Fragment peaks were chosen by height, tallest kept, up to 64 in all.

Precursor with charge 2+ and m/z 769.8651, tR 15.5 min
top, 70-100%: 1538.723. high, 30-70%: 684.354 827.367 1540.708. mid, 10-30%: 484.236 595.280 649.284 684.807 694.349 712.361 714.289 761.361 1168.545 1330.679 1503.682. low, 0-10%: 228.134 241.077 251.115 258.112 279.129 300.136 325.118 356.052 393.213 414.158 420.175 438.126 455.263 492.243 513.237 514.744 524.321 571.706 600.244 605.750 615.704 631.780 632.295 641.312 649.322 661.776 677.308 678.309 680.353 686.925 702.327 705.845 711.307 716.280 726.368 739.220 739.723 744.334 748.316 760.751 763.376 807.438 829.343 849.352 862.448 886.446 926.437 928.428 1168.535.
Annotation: 600.244: y4, 714.289: y5 +N, 827.367: y6 +L, 926.437: y7 +V, 1168.545: y9 +NQ, 641.312: y10++ +L, 258.112: b2 +EQ, 712.361: b6, 763.376: y6-CH4SO, 595.280: b5-H2O, 694.349: b6-H2O, 807.438: b7-H2O, 761.361: prec-NH3++, 1538.723: prec, 455.263: internal LNQV
Best candidate: EQLNQVLNYM(+15.99)DR (confidence 99%)
Mods: oxidation on M10 | Matched intensity: 41% | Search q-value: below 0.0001 | Species: Akkermansia muciniphila | Neutral mass: 1537.716 Da | Order not shown by the fragments: E1-Q2, N4-Q5, Y9-R12

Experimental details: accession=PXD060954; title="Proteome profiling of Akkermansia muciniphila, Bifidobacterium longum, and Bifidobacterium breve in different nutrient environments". Species of origin: Akkermansia muciniphila ATCC BAA-835. Conditions of this sample: strain: ATCC BAA-835; treatment: monoculture; medium: BHI base medium; material: cell pellet; time: 24 h. Digestion enzyme: trypsin. MS used: timsTOF Pro.